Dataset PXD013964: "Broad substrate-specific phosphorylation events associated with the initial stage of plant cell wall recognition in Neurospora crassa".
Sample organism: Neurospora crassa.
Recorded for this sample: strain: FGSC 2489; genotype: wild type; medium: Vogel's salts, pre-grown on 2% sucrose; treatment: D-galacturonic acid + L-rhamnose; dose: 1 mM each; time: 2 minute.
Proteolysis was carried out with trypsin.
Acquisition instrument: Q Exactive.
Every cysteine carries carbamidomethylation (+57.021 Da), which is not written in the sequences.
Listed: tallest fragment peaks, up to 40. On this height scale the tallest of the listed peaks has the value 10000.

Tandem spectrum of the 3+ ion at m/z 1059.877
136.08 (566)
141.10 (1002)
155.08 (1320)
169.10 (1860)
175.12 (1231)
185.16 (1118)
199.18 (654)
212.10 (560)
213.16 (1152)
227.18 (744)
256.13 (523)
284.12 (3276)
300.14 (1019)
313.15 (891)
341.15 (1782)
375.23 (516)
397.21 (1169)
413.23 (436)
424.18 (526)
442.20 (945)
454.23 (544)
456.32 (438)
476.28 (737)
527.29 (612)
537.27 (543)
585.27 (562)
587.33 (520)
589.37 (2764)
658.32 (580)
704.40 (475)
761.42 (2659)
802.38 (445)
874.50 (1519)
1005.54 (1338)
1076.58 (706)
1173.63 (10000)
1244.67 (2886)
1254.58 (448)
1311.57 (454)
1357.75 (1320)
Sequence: LVAGGEMGSSTYTGPGELLLAPAMLGDITSLR
Match probability: 99%
Theoretical neutral mass: 3176.6097 Da
Matched intensity: 91%
Backbone bonds with an ion: 16 of 31
Organism: Neurospora crassa
Observed mass: 3176.609 Da
Assignments:
- y(11), 1173.63
- PGE internal, 284.12
- y(12), 1244.67
- y(5), 589.37
- y(7), 761.42
- AP internal, 169.10
- GPGE internal, 341.15
- y(8), 874.50
- y(9), 1005.54
- GP internal, 155.08
- y(13), 1357.75
- y(1), 175.12
- PGEL internal, 397.21
- b(2), 213.16
- a(2), 185.16
- PAM internal, 300.14
- AP-CO internal, 141.10
- TGPG internal, 313.15
- LL internal, 227.18
- y(4), 476.28
- y(10), 1076.58
- LL-CO internal, 199.18
- b(6), 527.29
- b(7), 658.32
- Imm-Y, 136.08
- GPG internal, 212.10
- TGP internal, 256.13
- y(11)²⁺, 587.33
- y(3), 375.23
- y(6), 704.40
- b(9), 802.38
- PAML internal, 413.23